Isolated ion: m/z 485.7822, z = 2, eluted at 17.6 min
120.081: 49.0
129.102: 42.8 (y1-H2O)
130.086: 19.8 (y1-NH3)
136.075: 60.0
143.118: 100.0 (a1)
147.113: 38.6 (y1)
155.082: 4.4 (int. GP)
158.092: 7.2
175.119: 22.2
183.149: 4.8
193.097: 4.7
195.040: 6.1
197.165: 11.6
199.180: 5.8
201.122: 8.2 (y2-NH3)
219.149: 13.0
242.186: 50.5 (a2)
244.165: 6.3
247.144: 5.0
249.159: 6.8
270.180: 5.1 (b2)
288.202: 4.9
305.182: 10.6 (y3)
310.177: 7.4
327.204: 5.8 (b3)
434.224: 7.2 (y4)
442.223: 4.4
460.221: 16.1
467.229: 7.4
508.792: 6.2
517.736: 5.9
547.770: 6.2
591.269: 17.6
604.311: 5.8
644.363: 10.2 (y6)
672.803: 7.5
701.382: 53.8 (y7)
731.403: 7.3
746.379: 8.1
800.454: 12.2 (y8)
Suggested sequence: [+57.0215]-LVGPLESAK
Confidence in the match: 85%
Modified residues: carbamidomethylation on the N-terminus
Theoretical neutral mass: 969.5495 Da
Precursor mass error: +0.4 ppm
Intensity explained: 55%
Cleavages seen: 6 of 8
Order taken from the database: P4-L5, S7-A8

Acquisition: Origin (species): Arabidopsis thaliana. The sample: material: anthers; time: flower stage 12-15; extract: immunoprecipitate. The protease here was trypsin. Acquired on LTQ with HCD.